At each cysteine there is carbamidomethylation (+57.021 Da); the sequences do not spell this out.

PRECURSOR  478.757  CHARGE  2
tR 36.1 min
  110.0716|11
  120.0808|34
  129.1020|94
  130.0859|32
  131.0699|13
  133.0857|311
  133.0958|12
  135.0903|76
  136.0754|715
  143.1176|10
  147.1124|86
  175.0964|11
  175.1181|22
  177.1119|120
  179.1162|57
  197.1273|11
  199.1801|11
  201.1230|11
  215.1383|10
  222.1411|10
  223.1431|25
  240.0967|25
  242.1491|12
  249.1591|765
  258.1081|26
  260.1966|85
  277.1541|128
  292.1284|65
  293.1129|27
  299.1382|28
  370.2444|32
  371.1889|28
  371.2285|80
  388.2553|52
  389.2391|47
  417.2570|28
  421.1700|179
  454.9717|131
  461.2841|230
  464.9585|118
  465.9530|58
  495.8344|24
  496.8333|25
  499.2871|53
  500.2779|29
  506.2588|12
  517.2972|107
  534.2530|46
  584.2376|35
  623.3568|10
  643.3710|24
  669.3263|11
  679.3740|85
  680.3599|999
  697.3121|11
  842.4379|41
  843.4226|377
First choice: LYYQ[Deamidated]QLK (prob. 0.90) or LYYQQ[Deamidated]LK (prob. 0.10)
The peaks do not settle the modification site.
Elemental formula: C46H69N9O13
Share of listed intensity explained: 70%
Bond coverage: 6 of 6
Source protein: Ubiquitin carboxyl-terminal hydrolase 7 (USP7, Q93009)
Position in protein: 876-882
Observed mass: 955.499 Da
Order not fixed by the main ion series: none
Ion assignments under the best match:
mz,ion
129.1020,y(1)-H2O
130.0859,y(1)-NH3
136.0754,imm(Y)
147.1124,y(1)
242.1491,int(QL)
249.1591,a(2)
258.1081,int(Q[Deamidated]Q)
260.1966,y(2)
277.1541,b(2)
293.1129,int(YQ[Deamidated])
370.2444,y(3)-H2O
371.1889,int(Q[Deamidated]QL)
371.2285,y(3)-NH3
388.2553,y(3)
421.1700,int(YQ[Deamidated]Q)
499.2871,y(4)-H2O
517.2972,y(4)
534.2530,int(YQ[Deamidated]QL)
584.2376,int(YYQ[Deamidated]Q)
669.3263,a(5)
680.3599,y(5)
697.3121,b(5)
843.4226,y(6)

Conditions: Biological source: Homo sapiens. The protease used was trypsin. Fragmented using HCD.